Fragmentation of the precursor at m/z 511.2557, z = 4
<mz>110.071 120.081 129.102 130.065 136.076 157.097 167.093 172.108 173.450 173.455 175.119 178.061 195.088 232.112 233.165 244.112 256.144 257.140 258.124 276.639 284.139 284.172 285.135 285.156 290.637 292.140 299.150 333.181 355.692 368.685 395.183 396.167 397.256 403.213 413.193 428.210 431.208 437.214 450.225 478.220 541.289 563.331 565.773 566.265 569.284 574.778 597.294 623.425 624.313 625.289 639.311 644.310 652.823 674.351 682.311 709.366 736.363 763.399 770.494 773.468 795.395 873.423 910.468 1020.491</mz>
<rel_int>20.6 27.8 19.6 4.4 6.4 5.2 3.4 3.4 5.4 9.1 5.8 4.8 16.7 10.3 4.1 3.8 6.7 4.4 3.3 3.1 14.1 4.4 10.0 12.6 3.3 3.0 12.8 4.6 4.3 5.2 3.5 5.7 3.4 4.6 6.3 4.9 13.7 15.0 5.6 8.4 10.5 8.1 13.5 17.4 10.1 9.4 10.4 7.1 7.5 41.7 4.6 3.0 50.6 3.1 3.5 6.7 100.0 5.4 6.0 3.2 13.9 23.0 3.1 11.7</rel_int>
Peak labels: 175.12 is y_1 +R; 639.31 is y_5; 736.36 is y_6 +P; 368.69 is y_6++; 873.42 is y_7 +H; 437.21 is y_7++; 1020.49 is y_8 +F; 574.78 is y_9++ +Q; 624.31 is y_10++ +V; 652.82 is y_11++ +G; 709.37 is y_12++ +L; 195.09 is b_2 +GH; 292.14 is b_3 +P; 478.22 is b_4 +W; 625.29 is b_5 +F; 795.40 is b_7 +LG; 428.21 is y_7-H2O++; 565.77 is y_9-H2O++; 566.27 is y_9-NH3++; 644.31 is y_11-NH3++; 167.09 is a_2; 450.23 is a_4; 597.29 is a_5; 129.10 is internal-GV-CO; 157.10 is internal-GV; 256.14 is internal-PW-CO; 257.14 is internal-FH-CO; 284.14 is internal-PW; 285.14 is internal-FH; 285.16 is internal-GVQ; 413.19 is internal-QFH; 431.21 is internal-PWF; 110.07 is imm. H; 120.08 is imm. F
Proposed peptides:
1. GHPWFLGVQFHPEFTSR: very strong
Formula: C98H132N26O23 | Calculated mass: 2040.9959 Da | Mass error: -1.1 ppm | Cleavages seen: 12 of 16 | Protein: CTP synthase (pyrG, A0AA86E141) | Species: Sulfurospirillum multivorans | Observed mass: 2040.994 Da | Residues whose order the peaks leave open: G1-H2, E13-S16
Likely co-fragmented peptide: KSFLDTAFLLLHK [z=3] - 284.17 is y_2; 397.26 is y_3; 623.43 is y_5; 763.40 is b_7; 770.49 is y_6; 910.47 is b_8

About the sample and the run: Organisms in this study: Sulfurospirillum multivorans and Sulfurospirillum cavolei NBRC 109482. Recorded for this sample: material: cells; extract: crude extract, short SDS gel cleanup. The protein sample was treated with trypsin for digestion. The spectra come from Orbitrap Fusion, and fragmentation was by HCD.